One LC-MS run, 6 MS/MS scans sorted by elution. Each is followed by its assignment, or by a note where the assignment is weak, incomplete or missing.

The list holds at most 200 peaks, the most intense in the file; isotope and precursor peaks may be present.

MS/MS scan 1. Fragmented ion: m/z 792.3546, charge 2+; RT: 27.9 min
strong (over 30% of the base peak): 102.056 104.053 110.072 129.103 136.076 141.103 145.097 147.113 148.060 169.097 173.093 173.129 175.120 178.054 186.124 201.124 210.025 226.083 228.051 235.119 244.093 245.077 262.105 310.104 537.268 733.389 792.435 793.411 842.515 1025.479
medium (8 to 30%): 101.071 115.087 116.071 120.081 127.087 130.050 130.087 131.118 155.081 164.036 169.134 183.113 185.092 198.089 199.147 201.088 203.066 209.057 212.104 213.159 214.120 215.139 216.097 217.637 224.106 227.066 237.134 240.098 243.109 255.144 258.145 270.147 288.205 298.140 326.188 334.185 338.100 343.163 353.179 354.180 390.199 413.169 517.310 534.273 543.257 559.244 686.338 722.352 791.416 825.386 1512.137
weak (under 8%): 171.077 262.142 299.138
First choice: TAMSTPHVAEPAENE
Probability correct: 75%
Also possible: none of these (confidence 25%)
Matched peaks:
102.056  E immonium
104.053  M immonium
110.072  H immonium
130.050  y1-H2O
145.097  a2
148.060  y1
155.081  b2-H2O
173.093  b2
244.093  y2-H2O
245.077  y2-NH3
262.105  y2
298.140  internal AEP
534.273  internal PHVAE
559.244  y5
825.386  b8
1025.479  b10

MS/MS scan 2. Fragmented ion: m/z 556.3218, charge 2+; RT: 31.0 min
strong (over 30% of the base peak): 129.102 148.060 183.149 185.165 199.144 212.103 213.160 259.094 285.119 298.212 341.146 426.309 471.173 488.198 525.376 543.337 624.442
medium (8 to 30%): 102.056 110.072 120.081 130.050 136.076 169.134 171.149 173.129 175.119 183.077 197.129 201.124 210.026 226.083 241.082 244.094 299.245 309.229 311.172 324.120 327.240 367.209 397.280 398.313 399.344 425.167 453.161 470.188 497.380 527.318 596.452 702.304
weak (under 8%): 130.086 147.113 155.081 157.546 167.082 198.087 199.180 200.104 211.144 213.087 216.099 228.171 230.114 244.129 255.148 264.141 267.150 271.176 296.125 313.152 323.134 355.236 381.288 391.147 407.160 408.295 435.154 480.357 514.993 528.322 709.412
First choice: KVVVVVPNEE
Probability correct: 99%
Modified residues: none | Theoretical neutral mass: 1110.6285 Da | From protein: Heterogeneous nuclear ribonucleoprotein U-like protein 2 (Hnrnpul2, Q00PI9) | Stretches of unproven order: K1-V2, N8-E9
Matched peaks:
102.056  E immonium
130.050  y1-H2O
148.060  y1
211.144  b2-NH3
228.171  b2
259.094  y2-H2O
298.212  internal VVV
299.245  a3
309.229  b3-H2O
311.172  internal VPN
323.134  internal PNE-H2O
327.240  b3
341.146  internal PNE
391.147  y3
397.280  internal VVVV
398.313  a4
408.295  b4-H2O
426.309  b4
470.188  y4-H2O
471.173  y4-NH3
488.198  y4
497.380  a5
525.376  b5
596.452  a6
624.442  b6

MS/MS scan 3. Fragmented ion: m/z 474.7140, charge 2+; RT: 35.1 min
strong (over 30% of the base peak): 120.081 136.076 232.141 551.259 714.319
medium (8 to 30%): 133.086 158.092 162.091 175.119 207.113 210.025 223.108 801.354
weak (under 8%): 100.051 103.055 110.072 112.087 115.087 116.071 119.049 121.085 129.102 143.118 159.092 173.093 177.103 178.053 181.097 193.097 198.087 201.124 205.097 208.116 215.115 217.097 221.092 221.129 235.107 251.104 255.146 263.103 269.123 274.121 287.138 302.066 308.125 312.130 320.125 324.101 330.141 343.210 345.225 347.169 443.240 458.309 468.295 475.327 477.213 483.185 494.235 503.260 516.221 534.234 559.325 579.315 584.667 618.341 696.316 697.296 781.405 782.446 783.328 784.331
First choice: FSYGFDGR
Probability correct: 99%
Modified residues: none | Theoretical neutral mass: 947.4137 Da | From protein: Heterogeneous nuclear ribonucleoprotein U-like protein 2 (Hnrnpul2, Q00PI9) | Stretches of unproven order: none
Matched peaks:
112.087  R-NH3 immonium
120.081  F immonium
121.085  F immonium+i
136.076  Y immonium
158.092  y1-NH3
175.119  y1
177.103  internal GF-CO
193.097  internal YG-CO
205.097  internal GF
207.113  a2
208.116  a2+i
215.115  y2-NH3
217.097  b2-H2O
221.092  internal YG
223.108  internal SY-CO
232.141  y2
235.107  b2
251.104  internal SY
263.103  internal FD
308.125  internal SYG
320.125  internal GFD
330.141  y3-NH3
347.169  y3
477.213  y4-NH3
483.185  internal YGFD
494.235  y4
534.234  y5-NH3
551.259  y5
696.316  y6-H2O
697.296  y6-NH3
714.319  y6
801.354  y7

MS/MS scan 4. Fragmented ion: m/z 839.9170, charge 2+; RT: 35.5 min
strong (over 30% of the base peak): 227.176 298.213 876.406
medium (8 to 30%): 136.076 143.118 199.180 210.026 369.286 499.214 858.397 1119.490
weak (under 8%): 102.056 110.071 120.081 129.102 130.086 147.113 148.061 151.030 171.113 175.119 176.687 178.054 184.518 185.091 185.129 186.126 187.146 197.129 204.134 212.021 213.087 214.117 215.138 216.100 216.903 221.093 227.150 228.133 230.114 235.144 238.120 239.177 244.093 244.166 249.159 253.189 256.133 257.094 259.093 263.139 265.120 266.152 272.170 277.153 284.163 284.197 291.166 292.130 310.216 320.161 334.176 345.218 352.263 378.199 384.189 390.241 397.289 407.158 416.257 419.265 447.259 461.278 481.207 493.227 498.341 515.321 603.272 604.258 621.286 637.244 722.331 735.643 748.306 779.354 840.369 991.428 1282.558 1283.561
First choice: LLAVYGADPGTQDSSGK
Probability correct: 99%
Modified residues: none | Theoretical neutral mass: 1677.8210 Da | From protein: ARF GTPase-activating protein GIT2 (Git2, Q9JLQ2) | Stretches of unproven order: G6-A7
Matched peaks:
129.102  y1-H2O
130.086  y1-NH3
136.076  Y immonium
143.118  internal AV-CO
147.113  y1
171.113  internal AV
185.091  internal DP-CO
185.129  internal LA
186.126  y2-H2O
199.180  a2
204.134  y2
213.087  internal DP
216.100  internal QD-CO
221.093  internal YG
227.176  b2
230.114  internal TQ
235.144  internal VY-CO
244.093  internal QD
263.139  internal VY
284.197  internal LAV
291.166  y3
292.130  internal YGA
298.213  b3
320.161  internal VYG
334.176  internal AVY
378.199  y4
384.189  internal PGTQ
407.158  internal YGAD
447.259  internal LAVY
493.227  y5
499.214  internal PGTQD
603.272  y6-H2O
604.258  y6-NH3
621.286  y6
722.331  y7
779.354  y8
858.397  y9-H2O
876.406  y9
991.428  y10
1119.490  y12
1282.558  y13
1283.561  y13+i

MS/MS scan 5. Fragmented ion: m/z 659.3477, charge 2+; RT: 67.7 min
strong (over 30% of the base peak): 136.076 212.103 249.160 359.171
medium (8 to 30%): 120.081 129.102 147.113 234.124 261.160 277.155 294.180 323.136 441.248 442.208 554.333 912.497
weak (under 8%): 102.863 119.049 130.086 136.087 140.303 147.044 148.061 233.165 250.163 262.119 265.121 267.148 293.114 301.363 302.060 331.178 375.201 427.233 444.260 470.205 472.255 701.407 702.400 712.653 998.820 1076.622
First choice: IYEPNFIFFK
Probability correct: 99%
Modified residues: none | Theoretical neutral mass: 1316.6805 Da | From protein: Splicing factor 3B subunit 2 (Sf3b2, Q3UJB0) | Stretches of unproven order: I1-Y2, P4-N5
Matched peaks:
120.081  F immonium
129.102  y1-H2O
130.086  y1-NH3
136.076  Y immonium
147.113  y1
212.103  internal PN
233.165  internal FI-CO
234.124  internal NF-CO
249.160  a2
250.163  a2+i
261.160  internal FI
262.119  internal NF
277.155  b2
293.114  internal YE
294.180  y2
359.171  internal PNF
375.201  internal NFI
441.248  y3
472.255  internal PNFI
554.333  y4
701.407  y5
912.497  y7

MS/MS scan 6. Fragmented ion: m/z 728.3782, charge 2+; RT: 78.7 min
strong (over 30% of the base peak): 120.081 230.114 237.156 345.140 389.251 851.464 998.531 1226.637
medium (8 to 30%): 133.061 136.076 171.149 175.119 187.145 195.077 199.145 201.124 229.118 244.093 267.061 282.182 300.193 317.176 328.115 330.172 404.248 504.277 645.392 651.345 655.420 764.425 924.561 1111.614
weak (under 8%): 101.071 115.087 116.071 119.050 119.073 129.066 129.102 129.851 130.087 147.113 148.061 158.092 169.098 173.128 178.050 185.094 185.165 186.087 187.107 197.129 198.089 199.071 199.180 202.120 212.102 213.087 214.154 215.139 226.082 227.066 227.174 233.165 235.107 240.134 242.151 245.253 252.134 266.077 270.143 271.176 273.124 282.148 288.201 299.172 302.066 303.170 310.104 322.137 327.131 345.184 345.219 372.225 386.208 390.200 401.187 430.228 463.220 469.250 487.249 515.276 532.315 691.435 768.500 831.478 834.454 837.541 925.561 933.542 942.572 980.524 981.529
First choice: TQDIFSLFDTLR
Probability correct: 99%
Modified residues: none | Theoretical neutral mass: 1454.7405 Da | From protein: UDP-glucose:glycoprotein glucosyltransferase 1 (Uggt1, Q6P5E4) | Stretches of unproven order: T1-Q2
Matched peaks:
101.071  Q immonium
120.081  F immonium
158.092  y1-NH3
173.128  internal SL-CO
175.119  y1
187.145  internal TL-CO
197.129  internal TL-H2O
201.124  internal SL
202.120  a2
212.102  b2-H2O
213.087  b2-NH3
215.139  internal TL
229.118  internal DI
230.114  b2
235.107  internal FS
244.093  internal QD
271.176  y2-NH3
288.201  y2
327.131  b3-H2O
328.115  b3-NH3
345.140  b3
372.225  y3-NH3
389.251  y3
463.220  internal DIFS
487.249  y4-NH3
504.277  y4
651.345  y5
764.425  y6
851.464  y7
980.524  y8-H2O
981.529  y8-H2O+i
998.531  y8
1111.614  y9
1226.637  y10

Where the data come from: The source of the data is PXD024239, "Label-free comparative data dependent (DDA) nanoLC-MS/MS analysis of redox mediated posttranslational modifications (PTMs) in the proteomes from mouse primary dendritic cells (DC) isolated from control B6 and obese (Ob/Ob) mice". Species sampled: Mus musculus. Digest: trypsin. For these measurements the instrument was Q Exactive HF.